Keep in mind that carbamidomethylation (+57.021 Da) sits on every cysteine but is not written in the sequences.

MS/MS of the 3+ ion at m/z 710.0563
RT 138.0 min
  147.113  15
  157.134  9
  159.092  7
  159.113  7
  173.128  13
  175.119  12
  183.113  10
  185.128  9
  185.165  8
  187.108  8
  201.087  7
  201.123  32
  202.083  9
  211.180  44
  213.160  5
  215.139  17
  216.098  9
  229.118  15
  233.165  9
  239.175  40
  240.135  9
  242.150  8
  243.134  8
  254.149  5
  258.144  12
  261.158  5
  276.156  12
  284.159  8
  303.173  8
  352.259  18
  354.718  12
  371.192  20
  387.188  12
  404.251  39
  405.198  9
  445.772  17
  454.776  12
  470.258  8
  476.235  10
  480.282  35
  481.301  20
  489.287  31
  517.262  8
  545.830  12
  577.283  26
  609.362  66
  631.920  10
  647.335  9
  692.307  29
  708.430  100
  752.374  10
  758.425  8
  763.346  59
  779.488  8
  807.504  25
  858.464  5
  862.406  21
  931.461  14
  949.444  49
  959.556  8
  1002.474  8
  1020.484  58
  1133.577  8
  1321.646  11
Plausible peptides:
* (+26)-LVLEQVVTSIASVADTAEEK, 90%
Mods: an acetaldehyde adduct on the N-terminus
Precursor error: +7.5 ppm
Explained intensity: 69%
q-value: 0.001
Organism: Homo sapiens
Precursor neutral mass: 2127.147 Da
Order not fixed by the main ion series: L1-V2, T8-S9, S12-V13
Peak labels: 708.430 b6; 609.362 b5; 763.346 y7; 1020.484 y10; 949.444 y9; 211.180 a2; 239.175 b2; 201.123 int. VT; 692.307 y6; 577.283 y5; 807.504 b7; 481.301 b4; 371.192 int. LEQ; 352.259 b3; 215.139 int. LE-28; 147.113 y1; 173.128 int. VT-28; 276.156 y2; 387.188 y3-18; 258.144 y2-18; 1321.646 y13; 476.235 y4; 183.113 int. VT-18; 405.198 y3; 185.128 int. IA; 157.134 int. IA-28; 243.134 int. LE; 1002.474 y10-18; 187.108 int. SV; 1133.577 y11; 470.258 int. VLEQ; 185.165 int. VL-28; 159.113 int. SV-28; 201.087 int. AE; 213.160 int. VL

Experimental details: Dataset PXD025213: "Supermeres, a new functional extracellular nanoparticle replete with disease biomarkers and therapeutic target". The material is from Homo sapiens. Digestion enzyme: trypsin. Fragmentation was carried out by HCD, with Q Exactive Plus as the instrument.